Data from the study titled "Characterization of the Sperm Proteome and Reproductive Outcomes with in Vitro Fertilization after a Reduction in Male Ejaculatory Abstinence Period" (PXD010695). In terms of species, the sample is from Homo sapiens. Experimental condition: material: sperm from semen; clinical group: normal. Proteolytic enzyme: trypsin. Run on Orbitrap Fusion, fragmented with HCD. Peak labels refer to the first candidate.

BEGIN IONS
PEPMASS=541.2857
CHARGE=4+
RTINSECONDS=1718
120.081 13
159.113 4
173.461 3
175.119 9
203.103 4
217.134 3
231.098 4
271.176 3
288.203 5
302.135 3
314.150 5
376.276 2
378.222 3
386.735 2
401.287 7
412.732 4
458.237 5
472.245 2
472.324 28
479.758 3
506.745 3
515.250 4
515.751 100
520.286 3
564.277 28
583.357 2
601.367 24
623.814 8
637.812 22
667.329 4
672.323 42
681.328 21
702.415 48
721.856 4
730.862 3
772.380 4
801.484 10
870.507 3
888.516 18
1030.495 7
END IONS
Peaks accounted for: 175.119 [y1] | 288.203 [y2] | 401.287 [y3] | 472.324 [y4] | 601.367 [y5] | 702.415 [y6] | 801.484 [y7] | 888.516 [y8] | 378.222 [b5^2] | 458.237 [b6^2] | 1030.495 [b7] | 515.751 [b7^2] | 564.277 [b8^2] | 637.812 [b9^2] | 681.328 [b10^2] | 730.862 [b11^2] | 271.176 [y2-NH3] | 583.357 [y5-H2O] | 870.507 [y8-H2O] | 506.745 [b7-H2O^2] | 672.323 [b10-H2O^2] | 721.856 [b11-H2O^2] | 772.380 [b12-H2O^2] | 203.103 [internal TE-CO] | 231.098 [internal TE] | 302.135 [internal TEA] | 120.081 [Imm-F]
Best hit: (tmt)-RPSANC(cam)DPFSVTEALIR
Certainty: very strong
Next best: nothing close
Elemental formula: C90[13C]4H153N26[15N]O29S | Monoisotopic mass: 2161.1153 Da | Precursor mass error: -0.7 ppm | Protein's organism: Homo sapiens | Order not shown by the fragments: R1-N5